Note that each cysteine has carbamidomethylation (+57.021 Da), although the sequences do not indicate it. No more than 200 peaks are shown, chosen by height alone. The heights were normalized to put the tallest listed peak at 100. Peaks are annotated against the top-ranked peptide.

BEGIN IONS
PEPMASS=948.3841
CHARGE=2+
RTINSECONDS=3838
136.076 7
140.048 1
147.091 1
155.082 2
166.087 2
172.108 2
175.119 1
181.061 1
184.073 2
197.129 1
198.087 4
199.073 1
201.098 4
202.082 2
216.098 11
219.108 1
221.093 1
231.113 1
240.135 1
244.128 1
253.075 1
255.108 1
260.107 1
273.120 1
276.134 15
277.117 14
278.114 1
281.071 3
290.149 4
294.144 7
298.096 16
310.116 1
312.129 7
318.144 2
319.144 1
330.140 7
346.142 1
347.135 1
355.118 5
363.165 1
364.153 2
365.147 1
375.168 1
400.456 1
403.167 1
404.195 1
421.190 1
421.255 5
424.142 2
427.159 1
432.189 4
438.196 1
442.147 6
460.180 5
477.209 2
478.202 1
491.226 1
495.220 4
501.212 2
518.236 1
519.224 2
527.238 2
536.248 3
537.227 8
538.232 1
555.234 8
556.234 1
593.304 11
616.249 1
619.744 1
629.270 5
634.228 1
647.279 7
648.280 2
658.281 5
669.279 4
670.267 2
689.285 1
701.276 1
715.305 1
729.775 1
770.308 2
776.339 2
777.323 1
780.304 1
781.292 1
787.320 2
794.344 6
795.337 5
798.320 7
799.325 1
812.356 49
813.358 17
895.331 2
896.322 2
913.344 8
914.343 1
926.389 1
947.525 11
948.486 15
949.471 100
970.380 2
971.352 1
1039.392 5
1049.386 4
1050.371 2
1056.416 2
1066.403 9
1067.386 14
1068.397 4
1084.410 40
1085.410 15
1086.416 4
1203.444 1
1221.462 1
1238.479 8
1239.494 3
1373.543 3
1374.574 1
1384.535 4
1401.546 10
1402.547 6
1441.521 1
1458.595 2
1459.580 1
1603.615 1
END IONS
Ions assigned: [(166.087, "y1 +F"), (294.144, "y2 +Q"), (438.196, "y4 +GS"), (495.220, "y5 +G"), (658.281, "y6 +Y"), (715.305, "y7 +G"), (812.356, "y8 +P"), (926.389, "y9 +N"), (298.096, "b2 +CH"), (355.118, "b3 +G"), (442.147, "b4 +S"), (555.234, "b5 +I"), (669.279, "b6 +N"), (798.320, "b7 +E"), (913.344, "b8 +D"), (970.380, "b9 +G"), (1084.410, "b10 +N"), (1238.479, "b12 +PG"), (619.744, "b12(2+)"), (1401.546, "b13 +Y"), (701.276, "b13(2+)"), (276.134, "y2-18"), (277.117, "y2-17"), (363.165, "y3-18"), (364.153, "y3-17"), (477.209, "y5-18"), (794.344, "y8-18"), (795.337, "y8-17"), (424.142, "b4-18"), (537.227, "b5-18"), (780.304, "b7-18"), (781.292, "b7-17"), (895.331, "b8-18"), (896.322, "b8-17"), (1066.403, "b10-18"), (1067.386, "b10-17"), (1221.462, "b12-17"), (1384.535, "b13-17"), (1441.521, "b14-17"), (527.238, "a5"), (1056.416, "a10"), (1373.543, "a13"), (155.082, "internal PG"), (184.073, "internal GGS-18"), (198.087, "internal SQ-18"), (202.082, "internal GGS"), (216.098, "internal SQ"), (221.093, "internal GY"), (255.108, "internal GSQ-18"), (273.120, "internal GSQ"), (278.114, "internal GYG"), (318.144, "internal PGY"), (330.140, "internal GGSQ"), (365.147, "internal YGGS"), (375.168, "internal PGYG"), (432.189, "internal NPGY"), (136.076, "immonium Y"), (538.232, "b5-18 M+1"), (556.234, "b5 M+1"), (799.325, "b7 M+1"), (813.358, "y8 M+1"), (914.343, "b8 M+1"), (1068.397, "b10-17 M+1"), (1085.410, "b10 M+1"), (1086.416, "b10 M+2"), (1402.547, "b13 M+1")]
Assignment: CHGSINEDGNPGYGGSQF
Posterior probability: 99%
Precursor error: -0.2 ppm | Intensity explained: 60% | Bonds covered: 15 of 17 | Measured neutral mass: 1894.754 Da | Residues whose order the peaks leave open: C1-H2, G15-S16

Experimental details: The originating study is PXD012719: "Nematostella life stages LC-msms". The sample under study is from Nematostella vectensis. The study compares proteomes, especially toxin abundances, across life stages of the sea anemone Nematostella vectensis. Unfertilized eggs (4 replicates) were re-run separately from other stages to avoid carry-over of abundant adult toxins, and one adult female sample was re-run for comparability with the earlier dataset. The digestion used trypsin. Instrument = Q Exactive; fragmentation = HCD.